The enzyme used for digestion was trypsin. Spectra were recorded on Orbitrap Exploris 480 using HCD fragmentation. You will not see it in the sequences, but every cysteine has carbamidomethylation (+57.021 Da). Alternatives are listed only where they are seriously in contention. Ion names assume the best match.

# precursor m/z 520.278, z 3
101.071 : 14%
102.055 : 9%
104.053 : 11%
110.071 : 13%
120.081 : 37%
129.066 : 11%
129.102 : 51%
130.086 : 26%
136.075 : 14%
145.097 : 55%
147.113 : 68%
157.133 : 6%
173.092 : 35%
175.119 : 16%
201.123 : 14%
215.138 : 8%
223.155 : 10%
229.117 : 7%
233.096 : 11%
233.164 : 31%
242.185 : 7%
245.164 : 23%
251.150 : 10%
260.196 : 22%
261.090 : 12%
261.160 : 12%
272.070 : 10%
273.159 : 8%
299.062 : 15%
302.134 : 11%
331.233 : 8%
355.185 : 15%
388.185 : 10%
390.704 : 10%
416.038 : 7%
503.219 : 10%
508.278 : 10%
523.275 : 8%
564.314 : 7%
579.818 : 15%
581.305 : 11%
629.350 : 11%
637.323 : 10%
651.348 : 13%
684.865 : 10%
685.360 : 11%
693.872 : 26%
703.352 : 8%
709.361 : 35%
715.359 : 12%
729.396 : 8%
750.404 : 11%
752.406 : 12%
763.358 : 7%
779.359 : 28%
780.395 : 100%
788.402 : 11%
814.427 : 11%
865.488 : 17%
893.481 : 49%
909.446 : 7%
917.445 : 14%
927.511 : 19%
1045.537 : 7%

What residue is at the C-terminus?
The residue is arginine (R).

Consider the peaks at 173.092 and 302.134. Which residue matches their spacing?
The gap amounts to 129.042; the matching residue is glutamate (E) at residue mass 129.043.

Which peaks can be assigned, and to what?
| m/z | ion |
|---|---|
| 175.119 | y1+ |
| 564.314 | y4+ |
| 651.348 | y5+ |
| 788.402 | y6+ |
| 917.445 | y7+ |
| 1045.537 | y8+ |
| 523.275 | y8++ |
| 579.818 | y9++ |
| 629.350 | y10++ |
| 693.872 | y11++ |
| 729.396 | y12++ |
| 173.092 | b2+ |
| 302.134 | b3+ |
| 684.865 | y11-H2O++ |
| 685.360 | y11-NH3++ |
| 145.097 | a2+ |
| 102.055 | immonium E |
| 110.071 | immonium H |
| 120.081 | immonium F |

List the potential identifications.
TAEVLKEHSFLER 99%

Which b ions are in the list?
b2 and b3.